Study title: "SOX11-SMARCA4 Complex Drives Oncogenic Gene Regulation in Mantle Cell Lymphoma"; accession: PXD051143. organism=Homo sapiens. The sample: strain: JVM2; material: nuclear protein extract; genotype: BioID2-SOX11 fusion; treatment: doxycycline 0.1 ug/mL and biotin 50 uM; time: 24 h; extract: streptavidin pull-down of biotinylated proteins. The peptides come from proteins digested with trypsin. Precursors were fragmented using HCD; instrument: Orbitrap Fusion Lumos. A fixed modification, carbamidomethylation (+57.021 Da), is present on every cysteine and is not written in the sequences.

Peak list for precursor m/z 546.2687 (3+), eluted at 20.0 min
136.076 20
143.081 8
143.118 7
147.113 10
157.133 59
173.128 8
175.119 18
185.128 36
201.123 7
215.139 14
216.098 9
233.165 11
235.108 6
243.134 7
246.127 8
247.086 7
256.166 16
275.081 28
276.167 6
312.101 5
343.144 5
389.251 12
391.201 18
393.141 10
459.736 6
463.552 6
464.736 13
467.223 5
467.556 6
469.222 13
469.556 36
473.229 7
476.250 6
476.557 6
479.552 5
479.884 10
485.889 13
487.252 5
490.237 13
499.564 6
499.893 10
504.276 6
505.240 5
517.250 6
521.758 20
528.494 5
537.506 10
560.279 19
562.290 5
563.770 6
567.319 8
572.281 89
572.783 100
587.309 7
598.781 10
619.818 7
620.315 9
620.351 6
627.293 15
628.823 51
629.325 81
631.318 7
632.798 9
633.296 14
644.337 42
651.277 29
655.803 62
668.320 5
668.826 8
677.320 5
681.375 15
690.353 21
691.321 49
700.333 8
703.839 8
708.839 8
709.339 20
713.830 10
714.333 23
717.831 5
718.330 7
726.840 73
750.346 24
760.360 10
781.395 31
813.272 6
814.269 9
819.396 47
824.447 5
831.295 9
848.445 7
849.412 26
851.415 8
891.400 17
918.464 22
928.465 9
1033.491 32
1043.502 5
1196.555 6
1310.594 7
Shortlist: no peptide assigned